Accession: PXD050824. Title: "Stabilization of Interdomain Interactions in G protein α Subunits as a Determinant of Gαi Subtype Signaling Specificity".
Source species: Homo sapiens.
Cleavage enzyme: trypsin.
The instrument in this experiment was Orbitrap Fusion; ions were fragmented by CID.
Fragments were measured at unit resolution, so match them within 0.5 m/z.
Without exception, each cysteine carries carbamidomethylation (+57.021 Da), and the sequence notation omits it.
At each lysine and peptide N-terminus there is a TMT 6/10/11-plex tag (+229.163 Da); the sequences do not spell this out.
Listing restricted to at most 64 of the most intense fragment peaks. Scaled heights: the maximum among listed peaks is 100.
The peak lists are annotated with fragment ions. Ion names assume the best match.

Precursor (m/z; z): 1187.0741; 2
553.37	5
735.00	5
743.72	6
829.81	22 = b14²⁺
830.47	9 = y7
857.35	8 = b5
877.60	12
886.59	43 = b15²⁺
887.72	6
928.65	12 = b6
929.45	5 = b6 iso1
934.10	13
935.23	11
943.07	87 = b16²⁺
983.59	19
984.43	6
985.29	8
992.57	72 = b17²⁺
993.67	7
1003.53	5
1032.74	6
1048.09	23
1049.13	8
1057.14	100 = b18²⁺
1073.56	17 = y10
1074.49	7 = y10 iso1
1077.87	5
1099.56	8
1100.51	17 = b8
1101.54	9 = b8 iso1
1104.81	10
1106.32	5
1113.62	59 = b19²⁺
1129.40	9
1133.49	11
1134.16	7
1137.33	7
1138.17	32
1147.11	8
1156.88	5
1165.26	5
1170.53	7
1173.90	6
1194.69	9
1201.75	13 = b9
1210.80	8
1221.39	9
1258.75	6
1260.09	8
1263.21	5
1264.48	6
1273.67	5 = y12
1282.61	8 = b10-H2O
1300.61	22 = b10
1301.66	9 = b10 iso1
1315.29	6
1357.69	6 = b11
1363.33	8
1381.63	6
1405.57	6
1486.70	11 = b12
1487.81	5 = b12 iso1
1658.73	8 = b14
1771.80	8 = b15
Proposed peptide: SVH(ox)CQAGDTVGEGDLLVELE (60%)
Precursor neutral mass: 2372.134 Da